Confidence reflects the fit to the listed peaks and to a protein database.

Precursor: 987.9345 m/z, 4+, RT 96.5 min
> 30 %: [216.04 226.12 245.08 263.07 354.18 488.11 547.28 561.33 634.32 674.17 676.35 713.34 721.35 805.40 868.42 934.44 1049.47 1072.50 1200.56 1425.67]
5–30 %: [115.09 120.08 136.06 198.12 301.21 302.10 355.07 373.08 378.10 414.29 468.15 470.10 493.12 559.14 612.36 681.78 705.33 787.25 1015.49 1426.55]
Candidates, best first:
1. (tmt)-ALM(ox)DEEDM(ox)DDVVDADEY(ph)LIPQQGFFSSPSTSR - 0.99
Modified residues: a TMT 6/10/11-plex tag on the N-terminus, oxidation on M3, oxidation on M8 and phosphorylation on Y17 | Formula: C162[13C]4H252N38[15N]O66PS2 | Calculated mass: 3947.6845 Da | Share of listed intensity explained: 91% | Backbone bonds with an ion: 16 of 31 | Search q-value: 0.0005 | Protein: Epidermal growth factor receptor (EGFR, P00533) | Protein positions: 1000-1031 | Species: Homo sapiens
Peaks accounted for: 120.08 -> F immonium; 198.12 -> internal-PQ-CO; 216.04 -> Y(ph) immonium; 226.12 -> internal-PQ; 245.08 -> internal-DE; 263.07 -> internal-M(ox)D; 301.21 -> b1; 302.10 -> internal-DAD; 354.18 -> internal-PQQ; 355.07 -> internal-EY(ph)-H2O; 373.08 -> internal-EY(ph); 378.10 -> internal-DM(ox)D; 414.29 -> b2; 470.10 -> internal-DEY(ph)-H2O; 488.11 -> internal-DEY(ph); 493.12 -> internal-DM(ox)DD; 547.28 -> y5; 559.14 -> internal-ADEY(ph); 561.33 -> b3; 612.36 -> b4-CH4SO; 634.32 -> y6; 676.35 -> b4; 705.33 -> internal-PQQGFF; 713.34 -> y13²⁺; 721.35 -> y7; 805.40 -> b5; 868.42 -> y8; 934.44 -> b6; 1015.49 -> y9; 1049.47 -> b7; 1072.50 -> y10; 1200.56 -> y11; 1425.67 -> y13; 1426.55 -> b10

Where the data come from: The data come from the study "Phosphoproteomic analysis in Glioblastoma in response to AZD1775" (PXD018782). The sample was prepared from Homo sapiens. The sample: strain: patient-derived xenograft line GBM84; material: glioblastoma xenograft tumour tissue; health: glioblastoma; method: TMT10plex labelling. Protease for the digest: trypsin. Fragmentation by HCD.